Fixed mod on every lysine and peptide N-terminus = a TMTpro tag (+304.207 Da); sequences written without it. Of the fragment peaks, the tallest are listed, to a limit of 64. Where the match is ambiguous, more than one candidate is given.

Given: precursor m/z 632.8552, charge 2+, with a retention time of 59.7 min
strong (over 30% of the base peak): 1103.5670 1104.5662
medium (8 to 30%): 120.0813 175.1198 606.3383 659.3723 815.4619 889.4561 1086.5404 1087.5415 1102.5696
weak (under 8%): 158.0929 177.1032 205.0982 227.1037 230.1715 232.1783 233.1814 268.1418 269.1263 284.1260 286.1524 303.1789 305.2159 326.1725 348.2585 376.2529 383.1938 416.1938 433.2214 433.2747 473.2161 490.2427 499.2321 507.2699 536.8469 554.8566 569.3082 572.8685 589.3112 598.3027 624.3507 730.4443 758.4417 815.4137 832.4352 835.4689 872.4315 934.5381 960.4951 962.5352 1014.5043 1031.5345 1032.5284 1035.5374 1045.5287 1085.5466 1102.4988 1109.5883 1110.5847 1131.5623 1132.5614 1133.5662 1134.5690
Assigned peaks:
175.1198 → y1+
303.1789 → y2+
889.4561 → y8+
376.2529 → b1+
815.4619 → b6+
962.5352 → b7+
158.0929 → y1-NH3+
286.1524 → y2-NH3+
433.2214 → y3-NH3+
872.4315 → y8-NH3+
348.2585 → a1+
934.5381 → a7+
120.0813 → immonium F
305.2159 → whole tag
Best candidate: APSPASFQR
How sure: very likely
Not ruled out: none found
Modifications: only the fixed ones
Elemental formula: C50[13C]7H90N14[15N]2O16
Calculated monoisotopic mass: 1263.6896 Da
Backbone bonds with an ion: 4 of 8
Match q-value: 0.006
Protein: AT-rich interactive domain-containing protein 1B (Arid1b, E9Q4N7)
Residues: 1610-1618
Organism: Mus musculus
Residues whose order the peaks leave open: P2-S6

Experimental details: Derived from Mus musculus. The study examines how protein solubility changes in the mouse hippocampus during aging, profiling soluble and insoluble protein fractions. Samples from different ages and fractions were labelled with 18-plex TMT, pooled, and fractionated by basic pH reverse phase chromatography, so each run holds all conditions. Hippocampal tissue fractions run on short gels, in-gel trypsin digestion, TMT18-plex labelling, pooled, basic pH RP fractionation, nano C18 90 min gradient LC-MS/MS on Orbitrap Exploris 480, data-dependent HCD. Enzyme used for proteolysis: trypsin. Run on Orbitrap Exploris 480, fragmented with HCD.